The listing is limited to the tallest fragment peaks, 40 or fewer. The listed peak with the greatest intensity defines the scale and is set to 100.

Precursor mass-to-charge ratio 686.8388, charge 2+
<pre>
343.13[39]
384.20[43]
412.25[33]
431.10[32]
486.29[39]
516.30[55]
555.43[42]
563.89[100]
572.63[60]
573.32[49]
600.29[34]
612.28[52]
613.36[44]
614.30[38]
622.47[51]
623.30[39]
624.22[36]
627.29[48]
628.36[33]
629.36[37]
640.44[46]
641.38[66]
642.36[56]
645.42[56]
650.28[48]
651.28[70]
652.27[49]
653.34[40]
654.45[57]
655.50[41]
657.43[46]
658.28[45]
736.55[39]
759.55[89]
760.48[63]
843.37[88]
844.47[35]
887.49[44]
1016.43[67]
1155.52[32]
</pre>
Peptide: DLQEQNEGLQAK - secure
Elemental formula: C56H93N17O23
Theoretical neutral mass: 1371.6630 Da
Neutral mass: 1371.663 Da
Order not fixed by the main ion series: L2-Q3, G8-Q10, A11-K12
Interpreted peaks:
  486.29 b4
  516.30 y5
  629.36 y11²⁺
  645.42 y6
  759.55 y7
  887.49 y8
  1016.43 y9
  1155.52 b10

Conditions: Origin (species): Trypanosoma cruzi Dm28c. Sample conditions: strain: Dm28c; genotype: wild type. Protease used: trypsin. What were the spectra measured on? LTQ Orbitrap XL ETD. Fragment tolerance: 0.5 m/z.